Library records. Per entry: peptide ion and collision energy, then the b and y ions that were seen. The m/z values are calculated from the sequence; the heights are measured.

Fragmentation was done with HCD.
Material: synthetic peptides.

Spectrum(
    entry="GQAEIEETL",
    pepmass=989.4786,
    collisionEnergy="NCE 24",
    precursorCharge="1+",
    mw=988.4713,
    ms2=[(186.087,4,"b2"),(233.150,3,"y2"),(257.124,5,"b3"),(362.192,3,"y3"),(386.167,29,"b4"),(491.235,10,"y4"),(499.251,60,"b5"),(604.319,21,"y5"),(628.294,53,"b6"),(733.361,8,"y6"),(757.336,90,"b7"),(804.399,13,"y7"),(858.384,100,"b8")]
)

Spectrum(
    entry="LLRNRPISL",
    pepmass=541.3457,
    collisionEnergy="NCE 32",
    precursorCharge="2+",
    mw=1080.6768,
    ms2=[(132.102,4,"y1"),(219.134,9,"y2"),(227.175,3,"b2"),(327.214,6,"b5^2"),(383.277,2,"b3"),(428.262,3,"y7^2"),(429.271,4,"y4"),(432.282,3,"b7^2"),(475.798,5,"b8^2"),(484.804,100,"y8^2"),(585.372,2,"y5"),(653.421,3,"b5"),(699.415,7,"y6")]
)

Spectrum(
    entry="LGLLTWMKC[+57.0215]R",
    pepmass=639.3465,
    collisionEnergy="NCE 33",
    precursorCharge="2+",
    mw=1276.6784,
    ms2=[(171.113,10,"b2"),(175.119,21,"y1"),(284.197,55,"b3"),(335.150,11,"y2"),(390.686,9,"y5^2"),(397.281,5,"b4"),(441.210,21,"y6^2"),(463.245,18,"y3"),(497.752,30,"y7^2"),(498.329,5,"b5"),(554.294,17,"y8^2"),(582.804,28,"y9^2"),(594.285,34,"y4"),(684.408,2,"b6"),(780.364,58,"y5"),(815.448,4,"b7"),(881.412,100,"y6"),(994.496,32,"y7"),(1107.580,4,"y8"),(1164.602,7,"y9")]
)

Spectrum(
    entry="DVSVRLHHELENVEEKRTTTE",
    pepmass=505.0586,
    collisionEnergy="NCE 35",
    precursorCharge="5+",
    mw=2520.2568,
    ms2=[(148.060,100,"y1"),(215.103,25,"b2"),(249.108,21,"y2"),(368.203,16,"y6^2"),(432.725,21,"y7^2"),(439.230,3,"b11^3"),(477.244,3,"b12^3"),(497.246,15,"y8^2"),(537.278,15,"b9^2"),(546.780,13,"y9^2"),(557.304,5,"b5"),(572.280,39,"y14^3"),(593.820,5,"b10^2"),(603.802,16,"y10^2"),(607.305,11,"y5"),(658.341,21,"b11^2"),(668.323,10,"y11^2"),(715.363,11,"b12^2"),(724.865,15,"y12^2"),(735.400,13,"y6"),(789.386,13,"y13^2"),(807.447,3,"b7"),(857.916,3,"y14^2"),(864.442,13,"y7"),(993.485,10,"y8")]
)

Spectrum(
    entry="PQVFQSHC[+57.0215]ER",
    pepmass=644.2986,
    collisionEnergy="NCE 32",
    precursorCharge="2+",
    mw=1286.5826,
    ms2=[(175.119,10,"y1"),(226.119,100,"b2"),(304.162,3,"y2"),(325.187,35,"b3"),(464.192,11,"y3"),(472.255,5,"b4"),(482.209,6,"y7^2"),(531.743,7,"y8^2"),(595.772,7,"y9^2"),(600.314,2,"b5"),(601.251,16,"y4"),(688.283,38,"y5"),(816.342,34,"y6"),(963.410,81,"y7"),(1062.479,78,"y8"),(1113.478,1,"b9"),(1190.537,11,"y9")]
)

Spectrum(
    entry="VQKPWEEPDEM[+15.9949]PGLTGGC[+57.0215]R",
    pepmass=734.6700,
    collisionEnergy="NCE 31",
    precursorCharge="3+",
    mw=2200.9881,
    ms2=[(175.119,2,"y1"),(228.134,18,"b2"),(356.229,2,"b3"),(392.171,3,"y3"),(409.203,30,"y8^2"),(449.193,16,"y4"),(482.721,4,"y9^2"),(550.240,32,"y5"),(555.267,1,"b9^2"),(619.788,5,"b10^2"),(639.361,1,"b5"),(653.282,7,"y12^2"),(663.324,12,"y6"),(720.346,19,"y7"),(768.404,4,"b6"),(817.398,100,"y8"),(897.446,10,"b7"),(923.890,2,"y16^2"),(964.434,4,"y9"),(987.938,2,"y17^2"),(1093.476,2,"y10"),(1109.526,3,"b9"),(1208.503,1,"y11"),(1238.569,4,"b10"),(1305.556,2,"y12"),(1385.604,3,"b11")]
)

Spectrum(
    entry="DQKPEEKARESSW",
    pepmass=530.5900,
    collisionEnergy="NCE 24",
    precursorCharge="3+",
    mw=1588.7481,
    ms2=[(205.097,27,"y1"),(244.093,27,"b2"),(292.129,5,"y2"),(428.214,3,"b7^2"),(432.222,5,"y7^2"),(496.743,54,"y8^2"),(598.283,22,"b5"),(606.304,3,"b10^2"),(609.791,100,"y10^2"),(649.820,5,"b11^2"),(673.839,95,"y11^2"),(693.336,51,"b12^2"),(727.326,3,"b6"),(735.342,14,"y6")]
)

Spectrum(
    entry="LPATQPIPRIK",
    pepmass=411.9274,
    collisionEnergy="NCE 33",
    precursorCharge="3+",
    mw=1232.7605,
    ms2=[(147.113,2,"y1"),(211.144,5,"b2"),(257.179,3,"y4^2"),(362.247,1,"y6^2"),(383.229,3,"b4"),(416.298,1,"y3"),(511.287,24,"b5"),(513.351,100,"y4"),(560.846,3,"y10^2"),(608.340,2,"b6"),(626.435,3,"y5"),(723.488,37,"y6"),(851.546,2,"y7"),(952.594,4,"y8"),(1023.631,2,"y9")]
)

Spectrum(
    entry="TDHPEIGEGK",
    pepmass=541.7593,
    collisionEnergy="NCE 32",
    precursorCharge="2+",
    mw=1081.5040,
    ms2=[(147.113,9,"y1"),(204.134,29,"y2"),(217.082,3,"b2"),(333.177,3,"y3"),(354.141,45,"b3"),(365.193,6,"y7^2"),(390.198,11,"y4"),(433.722,46,"y8^2"),(491.235,5,"y9^2"),(503.282,12,"y5"),(580.236,5,"b5"),(632.325,5,"y6"),(693.320,6,"b6"),(729.378,100,"y7"),(750.342,4,"b7"),(866.437,4,"y8"),(879.384,11,"b8"),(936.406,4,"b9")]
)

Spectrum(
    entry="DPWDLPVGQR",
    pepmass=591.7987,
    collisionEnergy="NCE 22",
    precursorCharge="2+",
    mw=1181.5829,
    ms2=[(175.119,4,"y1"),(213.087,14,"b2"),(303.178,1,"y2"),(360.199,9,"y3"),(399.166,20,"b3"),(459.267,2,"y4"),(485.759,28,"y8^2"),(514.193,36,"b4"),(534.285,18,"y9^2"),(556.320,100,"y5"),(627.277,51,"b5"),(669.404,30,"y6"),(724.330,1,"b6"),(784.431,40,"y7"),(823.398,3,"b7"),(970.510,17,"y8"),(1008.479,1,"b9")]
)

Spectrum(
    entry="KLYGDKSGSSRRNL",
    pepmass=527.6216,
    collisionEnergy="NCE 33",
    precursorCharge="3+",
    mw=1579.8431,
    ms2=[(242.186,4,"b2"),(405.250,1,"b3"),(502.783,22,"y9^2"),(560.297,2,"y10^2"),(577.298,2,"b5"),(588.808,20,"y11^2"),(670.339,100,"y12^2"),(726.881,55,"y13^2")]
)

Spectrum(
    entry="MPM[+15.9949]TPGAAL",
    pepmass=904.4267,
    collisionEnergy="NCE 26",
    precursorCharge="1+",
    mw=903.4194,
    ms2=[(229.101,2,"b2"),(376.136,5,"b3"),(428.250,100,"y5"),(477.184,54,"b4"),(529.298,17,"y6"),(574.236,3,"b5"),(631.258,3,"b6"),(676.333,6,"y7"),(702.295,26,"b7"),(773.332,33,"b8")]
)

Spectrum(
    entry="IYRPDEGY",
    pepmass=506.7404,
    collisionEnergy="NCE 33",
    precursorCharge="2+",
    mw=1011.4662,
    ms2=[(182.081,100,"y1"),(239.103,33,"y2"),(277.155,5,"b2"),(323.171,2,"b5^2"),(368.145,1,"y3"),(387.693,2,"b6^2"),(416.203,2,"b7^2"),(433.256,29,"b3"),(580.225,12,"y5"),(645.336,58,"b5"),(736.326,61,"y6"),(774.378,44,"b6"),(831.400,68,"b7"),(899.389,92,"y7")]
)

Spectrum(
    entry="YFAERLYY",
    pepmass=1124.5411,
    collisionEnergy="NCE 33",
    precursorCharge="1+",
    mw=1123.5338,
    ms2=[(311.139,29,"b2"),(345.145,5,"y2"),(511.219,13,"b4"),(614.330,36,"y4"),(667.320,50,"b5"),(743.372,3,"y5"),(780.404,14,"b6"),(814.409,6,"y6"),(943.467,25,"b7"),(961.478,100,"y7")]
)